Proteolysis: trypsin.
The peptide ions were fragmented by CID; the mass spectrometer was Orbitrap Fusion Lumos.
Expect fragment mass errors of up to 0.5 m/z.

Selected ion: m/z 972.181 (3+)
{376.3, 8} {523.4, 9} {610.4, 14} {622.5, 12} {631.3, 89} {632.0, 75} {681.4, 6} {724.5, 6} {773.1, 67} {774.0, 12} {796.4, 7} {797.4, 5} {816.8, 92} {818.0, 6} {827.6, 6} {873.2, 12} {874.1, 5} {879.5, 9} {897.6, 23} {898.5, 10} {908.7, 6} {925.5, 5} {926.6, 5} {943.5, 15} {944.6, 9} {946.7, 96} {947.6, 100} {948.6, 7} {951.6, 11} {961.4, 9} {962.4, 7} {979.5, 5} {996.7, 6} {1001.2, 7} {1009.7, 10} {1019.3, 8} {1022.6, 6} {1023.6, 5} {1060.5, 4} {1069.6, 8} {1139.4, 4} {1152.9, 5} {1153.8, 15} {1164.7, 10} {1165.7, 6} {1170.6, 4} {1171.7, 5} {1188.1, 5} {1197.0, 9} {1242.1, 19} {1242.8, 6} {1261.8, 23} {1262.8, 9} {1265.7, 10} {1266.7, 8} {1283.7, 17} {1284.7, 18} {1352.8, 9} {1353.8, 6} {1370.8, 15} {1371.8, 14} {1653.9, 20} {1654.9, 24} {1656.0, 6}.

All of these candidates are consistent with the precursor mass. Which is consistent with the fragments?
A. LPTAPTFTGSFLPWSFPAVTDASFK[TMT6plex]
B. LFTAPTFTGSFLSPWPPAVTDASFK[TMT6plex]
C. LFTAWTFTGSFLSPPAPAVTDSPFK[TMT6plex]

Candidate B, LFTAPTFTGSFLSPWPPAVTDASFK[TMT6plex]. Matches (b and y ions) = 10 for A, 22 for B and 8 for C.

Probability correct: 0.99
Fragment assignments:
376.3,y1
523.4,y2
610.4,y3
681.4,y4
796.4,y5
897.6,y6
996.7,y7
1164.7,y9
1261.8,y10
724.5,y11++
773.1,y12++
816.8,y13++
873.2,y14++
946.7,y15++
1242.1,y21++
631.3,b6
879.5,b8
1170.6,b11
1283.7,b12
1370.8,b13
1653.9,b15
827.6,b15++
1197.0,b23++
1265.7,b12-H2O
1352.8,b13-H2O
1009.7,b19++ or y17-H2O++
898.5,y6 isotope
1165.7,y9 isotope
1262.8,y10 isotope
1266.7,b12-H2O isotope
1353.8,b13-H2O isotope
1371.8,b13 isotope
1654.9,b15 isotope